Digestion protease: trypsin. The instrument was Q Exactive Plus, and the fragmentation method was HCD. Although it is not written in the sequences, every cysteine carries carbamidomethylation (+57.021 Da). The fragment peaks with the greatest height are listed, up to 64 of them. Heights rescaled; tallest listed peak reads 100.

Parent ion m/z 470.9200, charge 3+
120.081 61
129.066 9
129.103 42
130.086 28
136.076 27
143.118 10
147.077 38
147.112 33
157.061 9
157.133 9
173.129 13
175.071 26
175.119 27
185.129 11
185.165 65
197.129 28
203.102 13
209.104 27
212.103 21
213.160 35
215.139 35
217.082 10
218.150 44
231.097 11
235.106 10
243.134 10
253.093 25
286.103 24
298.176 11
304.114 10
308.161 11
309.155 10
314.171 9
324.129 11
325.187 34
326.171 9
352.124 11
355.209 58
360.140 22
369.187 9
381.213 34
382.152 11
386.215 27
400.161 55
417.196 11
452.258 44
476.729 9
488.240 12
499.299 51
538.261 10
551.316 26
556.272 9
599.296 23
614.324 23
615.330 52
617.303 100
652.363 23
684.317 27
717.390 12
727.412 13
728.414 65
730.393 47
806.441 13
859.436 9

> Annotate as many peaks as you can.
147.11 y_1, 218.15 y_2, 381.21 y_3, 452.26 y_4, 551.32 y_5, 652.36 y_6, 175.07 b_2, 304.11 b_3, 417.20 b_4, 488.24 b_5, 129.10 y_1-H2O, 130.09 y_1-NH3, 806.44 y_8-H2O, 157.06 b_2-H2O, 286.10 b_3-H2O, 147.08 a_2, 314.17 ELA internal, 136.08 Y immonium

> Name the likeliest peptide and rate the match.
SSELAVATTVAYAK
Est. probability: 0.99

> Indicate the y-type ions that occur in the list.
y1, y2, y3, y4, y5 and y6.

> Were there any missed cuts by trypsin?
No site was missed.

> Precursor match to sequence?
The theoretical m/z is 470.9207, which gives an error of -1.4 ppm.

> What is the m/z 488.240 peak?
The peak at m/z 488.240 is the ion b_5, which here means the first 5 residues (SSELA), charge 1+.